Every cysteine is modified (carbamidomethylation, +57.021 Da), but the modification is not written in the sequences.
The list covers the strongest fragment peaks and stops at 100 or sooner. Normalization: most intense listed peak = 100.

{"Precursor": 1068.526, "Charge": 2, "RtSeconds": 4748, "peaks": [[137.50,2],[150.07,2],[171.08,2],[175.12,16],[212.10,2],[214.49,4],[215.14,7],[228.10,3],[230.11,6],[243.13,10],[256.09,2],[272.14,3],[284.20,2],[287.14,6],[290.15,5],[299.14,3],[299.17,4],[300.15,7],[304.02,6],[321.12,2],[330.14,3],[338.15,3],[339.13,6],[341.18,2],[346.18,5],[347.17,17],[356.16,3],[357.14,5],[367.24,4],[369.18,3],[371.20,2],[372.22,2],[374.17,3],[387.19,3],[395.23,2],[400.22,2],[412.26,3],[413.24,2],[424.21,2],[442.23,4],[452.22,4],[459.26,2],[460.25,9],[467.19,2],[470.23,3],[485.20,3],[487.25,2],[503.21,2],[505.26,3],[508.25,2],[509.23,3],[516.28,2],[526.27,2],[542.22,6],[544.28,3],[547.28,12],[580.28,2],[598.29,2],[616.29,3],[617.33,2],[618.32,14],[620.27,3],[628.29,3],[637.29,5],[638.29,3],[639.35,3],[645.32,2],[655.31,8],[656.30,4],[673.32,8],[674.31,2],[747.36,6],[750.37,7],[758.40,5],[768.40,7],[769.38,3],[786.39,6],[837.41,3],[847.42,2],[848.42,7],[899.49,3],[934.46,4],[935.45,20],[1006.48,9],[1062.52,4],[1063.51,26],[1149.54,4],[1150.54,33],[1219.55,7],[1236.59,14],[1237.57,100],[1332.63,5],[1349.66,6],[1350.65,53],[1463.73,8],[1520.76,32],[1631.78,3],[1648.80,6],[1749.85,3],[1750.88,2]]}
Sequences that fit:
  IEGSTQGLISSGASTEASIGN[+0.9840]R 99%
Mods: deamidation on N21 | Molecular formula: C86H146N26O37 | Theoretical neutral mass: 2135.0342 Da | Matched intensity: 74% | Cleavages seen: 20 of 21 | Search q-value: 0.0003 | Source protein: Secreted protein (hcp, A0AAI8MNA1) | Residues: 9-30 | Residues whose order the peaks leave open: I1-E2
Interpreted peaks: 175.12 [y1], 290.15 [y2], 347.17 [y3], 460.25 [y4], 547.28 [y5], 618.32 [y6], 747.36 [y7], 848.42 [y8], 935.45 [y9], 1006.48 [y10], 1063.51 [y11], 1150.54 [y12], 1237.57 [y13], 1350.65 [y14], 1463.73 [y15], 1520.76 [y16], 1648.80 [y17], 1749.85 [y18], 243.13 [b2], 300.15 [b3], 387.19 [b4], 616.29 [b6], 673.32 [b7], 786.39 [b8], 899.49 [b9], 272.14 [y2-18], 330.14 [y3-17], 1219.55 [y13-18], 1332.63 [y14-18], 1631.78 [y17-17], 369.18 [b4-18], 470.23 [b5-18], 598.29 [b6-18], 655.31 [b7-18], 656.30 [b7-17], 768.40 [b8-18], 769.38 [b8-17], 215.14 [a2], 645.32 [a7], 758.40 [a8], 212.10 [int TQ-18], 230.11 [int TQ], 284.20 [int GLI], 287.14 [int TQG], 299.17 [int QGL], 374.17 [int GSTQ], 400.22 [int TQGL], 412.26 [int QGLI]

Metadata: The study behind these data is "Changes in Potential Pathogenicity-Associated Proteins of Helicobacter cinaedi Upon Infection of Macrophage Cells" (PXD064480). The biological source of the sample is Helicobacter cinaedi CCUG 18818 = ATCC BAA-847. Recorded for this sample: strain: ATCC BAA-847. The protease used was trypsin. Acquired on Q Exactive HF.